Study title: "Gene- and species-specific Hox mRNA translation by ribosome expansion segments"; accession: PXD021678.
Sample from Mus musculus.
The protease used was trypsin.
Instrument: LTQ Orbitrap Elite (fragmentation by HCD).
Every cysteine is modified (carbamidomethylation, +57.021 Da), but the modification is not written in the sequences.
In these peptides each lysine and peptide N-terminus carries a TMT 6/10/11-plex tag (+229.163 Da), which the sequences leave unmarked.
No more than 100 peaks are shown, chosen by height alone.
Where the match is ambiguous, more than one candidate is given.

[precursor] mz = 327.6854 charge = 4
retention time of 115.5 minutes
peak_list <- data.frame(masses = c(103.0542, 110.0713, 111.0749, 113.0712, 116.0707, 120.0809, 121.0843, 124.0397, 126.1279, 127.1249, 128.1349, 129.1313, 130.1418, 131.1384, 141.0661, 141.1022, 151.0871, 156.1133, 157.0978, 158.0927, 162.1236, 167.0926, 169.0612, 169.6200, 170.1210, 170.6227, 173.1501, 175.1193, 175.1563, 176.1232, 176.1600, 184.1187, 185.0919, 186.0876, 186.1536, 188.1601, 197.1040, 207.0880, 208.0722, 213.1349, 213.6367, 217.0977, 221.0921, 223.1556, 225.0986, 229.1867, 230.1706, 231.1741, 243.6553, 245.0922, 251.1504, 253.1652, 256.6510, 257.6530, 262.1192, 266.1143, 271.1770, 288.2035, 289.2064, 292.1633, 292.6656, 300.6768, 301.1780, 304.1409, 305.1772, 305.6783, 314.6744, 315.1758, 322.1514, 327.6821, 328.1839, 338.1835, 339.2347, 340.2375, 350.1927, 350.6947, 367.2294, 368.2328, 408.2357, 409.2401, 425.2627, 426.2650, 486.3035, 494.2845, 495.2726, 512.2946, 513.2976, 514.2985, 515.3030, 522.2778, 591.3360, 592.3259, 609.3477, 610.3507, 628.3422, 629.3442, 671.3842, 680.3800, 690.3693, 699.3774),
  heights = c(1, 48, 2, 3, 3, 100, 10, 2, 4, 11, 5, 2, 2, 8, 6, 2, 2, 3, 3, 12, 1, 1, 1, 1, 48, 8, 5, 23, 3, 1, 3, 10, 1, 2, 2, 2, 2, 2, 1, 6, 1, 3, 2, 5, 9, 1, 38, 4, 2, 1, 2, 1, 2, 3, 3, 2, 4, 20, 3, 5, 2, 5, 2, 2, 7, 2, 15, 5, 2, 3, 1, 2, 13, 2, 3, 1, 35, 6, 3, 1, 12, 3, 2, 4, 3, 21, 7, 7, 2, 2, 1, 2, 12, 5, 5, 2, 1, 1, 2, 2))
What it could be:
#1 HFNAPSHIR, probability 0.99
Modifications: only the fixed ones
Molecular formula: C56[13C]4H91N18[15N]O14
Calculated monoisotopic mass: 1306.7097 Da
Error: +2.1 ppm
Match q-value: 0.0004
Measured neutral mass: 1306.712 Da
Interpreted peaks: 110.0713 -> H immonium | 111.0749 -> H immonium isotope | 120.0809 -> F immonium | 121.0843 -> F immonium isotope | 126.1279 -> reporter ion | 127.1249 -> reporter ion | 128.1349 -> reporter ion | 129.1313 -> reporter ion | 130.1418 -> reporter ion | 131.1384 -> reporter ion | 157.0978 -> int. PS-CO | 158.0927 -> y1-NH3 | 175.1193 -> y1 | 176.1232 -> y1 isotope | 184.1187 -> b1 2+ | 185.0919 -> int. PS | 186.0876 -> int. NA | 197.1040 -> int. SH-CO | 207.0880 -> int. SH-H2O | 213.1349 -> y3 2+ | 213.6367 -> y3 2+ isotope | 223.1556 -> int. HI-CO | 225.0986 -> int. SH | 230.1706 -> intact tag | 231.1741 -> intact tag isotope | 251.1504 -> int. HI | 256.6510 -> y4 2+ | 257.6530 -> b2 2+ | 262.1192 -> int. FN | 271.1770 -> y2-NH3 | 288.2035 -> y2 | 289.2064 -> y2 isotope | 304.1409 -> int. PSH-H2O | 305.1772 -> y5 2+ | 305.6783 -> y5 2+ isotope | 314.6744 -> b3 2+ | 315.1758 -> b3 2+ isotope | 322.1514 -> int. PSH | 338.1835 -> int. SHI | 339.2347 -> a1 | 340.2375 -> a1 isotope | 350.1927 -> b4 2+ | 350.6947 -> b4 2+ isotope | 367.2294 -> b1 | 368.2328 -> b1 isotope | 408.2357 -> y3-NH3 | 409.2401 -> y3-NH3 isotope | 425.2627 -> y3 | 426.2650 -> y3 isotope | 486.3035 -> a2 | 494.2845 -> y4-H2O | 495.2726 -> y4-NH3 | 512.2946 -> y4 | 513.2976 -> y4 isotope | 514.2985 -> b2 | 515.3030 -> b2 isotope | 591.3360 -> y5-H2O | 592.3259 -> y5-NH3 | 609.3477 -> y5 | 610.3507 -> y5 isotope | 628.3422 -> b3 | 629.3442 -> b3 isotope | 671.3842 -> a4 | 680.3800 -> y6 | 699.3774 -> b4